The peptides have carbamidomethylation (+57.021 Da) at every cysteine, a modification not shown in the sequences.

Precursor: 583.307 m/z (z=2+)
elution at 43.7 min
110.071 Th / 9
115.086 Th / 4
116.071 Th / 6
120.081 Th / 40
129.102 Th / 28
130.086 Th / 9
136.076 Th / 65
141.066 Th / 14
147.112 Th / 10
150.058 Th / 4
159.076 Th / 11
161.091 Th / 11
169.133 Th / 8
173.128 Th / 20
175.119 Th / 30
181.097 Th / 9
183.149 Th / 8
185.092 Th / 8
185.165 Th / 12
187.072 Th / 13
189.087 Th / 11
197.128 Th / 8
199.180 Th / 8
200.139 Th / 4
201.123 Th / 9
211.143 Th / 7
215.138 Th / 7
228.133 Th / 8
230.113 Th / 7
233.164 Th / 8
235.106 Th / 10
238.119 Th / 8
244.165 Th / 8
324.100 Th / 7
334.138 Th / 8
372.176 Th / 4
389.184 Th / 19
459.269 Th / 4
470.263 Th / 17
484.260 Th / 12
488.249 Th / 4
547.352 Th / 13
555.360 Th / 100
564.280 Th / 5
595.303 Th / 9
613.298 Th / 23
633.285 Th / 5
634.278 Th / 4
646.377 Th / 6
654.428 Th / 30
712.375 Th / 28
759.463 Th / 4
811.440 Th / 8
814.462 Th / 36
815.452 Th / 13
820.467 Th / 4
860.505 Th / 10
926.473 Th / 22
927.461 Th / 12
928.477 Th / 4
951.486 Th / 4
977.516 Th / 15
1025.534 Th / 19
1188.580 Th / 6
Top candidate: TSYCVPILGR
Match probability: 99%
PTMs: only the fixed ones
Calculated monoisotopic mass: 1164.5961 Da
Explained intensity: 35%
Cleavages seen: 5 of 9
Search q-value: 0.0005
From protein: Uncharacterized protein LOC552428 (LOC552428, A0A7M7TFW2)
Taxon: Apis mellifera
Measured neutral mass: 1164.599 Da
Peak annotations: 136.076 [Y immonium], 161.091 [a2], 175.119 [y1], 189.087 [b2], 334.138 [b3-H2O], 555.360 [y5], 654.428 [y6], 814.462 [y7], 977.516 [y8]
Another precursor seems to contribute: ADDPSAYVDVVETAHR, charge 3, m/z 582.28; its peaks: 187.072 [b2], 484.260 [y4], 712.375 [y6], 811.440 [y7], 926.473 [y8], 1025.534 [y9]

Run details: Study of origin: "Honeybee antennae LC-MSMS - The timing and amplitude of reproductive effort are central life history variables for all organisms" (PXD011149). The biological material was derived from Apis mellifera. Cleavage enzyme: trypsin. Recorded on Q Exactive.